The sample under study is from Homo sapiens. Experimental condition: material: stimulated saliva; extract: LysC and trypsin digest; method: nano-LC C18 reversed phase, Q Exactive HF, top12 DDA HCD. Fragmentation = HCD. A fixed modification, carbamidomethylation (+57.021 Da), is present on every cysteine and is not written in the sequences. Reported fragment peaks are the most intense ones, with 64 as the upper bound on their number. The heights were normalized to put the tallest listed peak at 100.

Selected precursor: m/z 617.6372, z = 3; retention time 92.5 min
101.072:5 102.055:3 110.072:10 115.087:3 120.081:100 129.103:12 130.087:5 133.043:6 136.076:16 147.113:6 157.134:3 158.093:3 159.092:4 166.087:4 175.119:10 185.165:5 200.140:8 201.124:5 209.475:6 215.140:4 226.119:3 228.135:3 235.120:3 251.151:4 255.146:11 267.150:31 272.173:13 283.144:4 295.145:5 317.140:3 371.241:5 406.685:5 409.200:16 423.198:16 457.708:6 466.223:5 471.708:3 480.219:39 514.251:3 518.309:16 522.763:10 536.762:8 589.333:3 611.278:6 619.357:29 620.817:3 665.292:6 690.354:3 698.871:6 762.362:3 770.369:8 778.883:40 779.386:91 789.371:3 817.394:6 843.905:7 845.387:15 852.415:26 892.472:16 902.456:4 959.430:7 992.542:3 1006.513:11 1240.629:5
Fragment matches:
110.07	imm H
120.08	imm F
133.04	imm C(cam)
158.09	y1-NH3
175.12	y1
200.14	internal NI-CO
228.14	internal NI
235.12	internal PH
255.15	y2-NH3
267.15	a2
272.17	y2
295.15	b2
317.14	internal CR
371.24	y3
423.20	b6 2+
471.71	b7-NH3 2+
480.22	b7 2+
518.31	y4
536.76	b8 2+
611.28	b4
619.36	y5
620.82	y10 2+
690.35	y11-NH3 2+
698.87	y11 2+
762.36	y6-NH3
770.37	y12-NH3 2+
778.88	y12 2+
779.39	y6
817.39	a6
843.91	y13-NH3 2+
845.39	b6
852.42	y13 2+
892.47	y7
959.43	b7
1006.51	y8
1240.63	y10
Proposed peptides:
1. FFCRPHNICTFVPR (prob. 0.99)
PTMs: only the fixed ones
Formula: C84H123N25O19S2
Matched intensity: 79%
Protein match: Myeloblastin (PRTN3, P24158)
Protein positions: 180-193
Organism: Homo sapiens
Observed mass: 1849.890 Da
Residues whose order the peaks leave open: P5-H6